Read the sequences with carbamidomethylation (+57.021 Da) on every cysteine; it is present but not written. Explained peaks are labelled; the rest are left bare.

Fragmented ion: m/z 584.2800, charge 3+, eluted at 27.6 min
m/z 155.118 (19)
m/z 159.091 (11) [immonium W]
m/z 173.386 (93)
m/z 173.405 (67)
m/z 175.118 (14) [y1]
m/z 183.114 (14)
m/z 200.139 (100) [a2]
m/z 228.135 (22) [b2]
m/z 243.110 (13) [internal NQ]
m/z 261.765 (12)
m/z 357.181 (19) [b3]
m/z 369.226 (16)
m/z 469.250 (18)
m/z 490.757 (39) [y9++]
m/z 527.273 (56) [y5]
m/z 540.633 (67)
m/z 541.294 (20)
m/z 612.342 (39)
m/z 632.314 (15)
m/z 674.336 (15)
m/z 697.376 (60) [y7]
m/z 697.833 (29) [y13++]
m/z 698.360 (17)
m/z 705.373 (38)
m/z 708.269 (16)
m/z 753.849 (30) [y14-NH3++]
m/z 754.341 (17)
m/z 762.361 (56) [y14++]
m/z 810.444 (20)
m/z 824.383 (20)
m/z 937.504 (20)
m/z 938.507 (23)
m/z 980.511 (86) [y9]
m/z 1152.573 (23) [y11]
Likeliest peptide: NIENQGDPWGLGASHR
Match probability: 90%
Modifications: none
Calculated mass: 1749.8183 Da
Error: -0.1 ppm
Explained intensity: 50%
Bond coverage: 7 of 15
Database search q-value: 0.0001
Protein match: Anaerobic glycerol-3-phosphate dehydrogenase subunit C (glpC1, A0A0D8FV79)
Protein positions: 386-401
Protein's organism: Ferrimicrobium acidiphilum
Residues the ladder does not order: N1-I2, N4-Q5, G6-D7, P8-W9, G10-L11, G12-H15

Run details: Source species: Ferrimicrobium acidiphilum DSM 19497. Experimental condition: run type: fraction series; strain: DSM 19497; material: cells; fraction: basic reverse phase fraction 08. Peptides were generated by digestion with trypsin. Spectra were acquired by HCD fragmentation; the instrument was Orbitrap Fusion.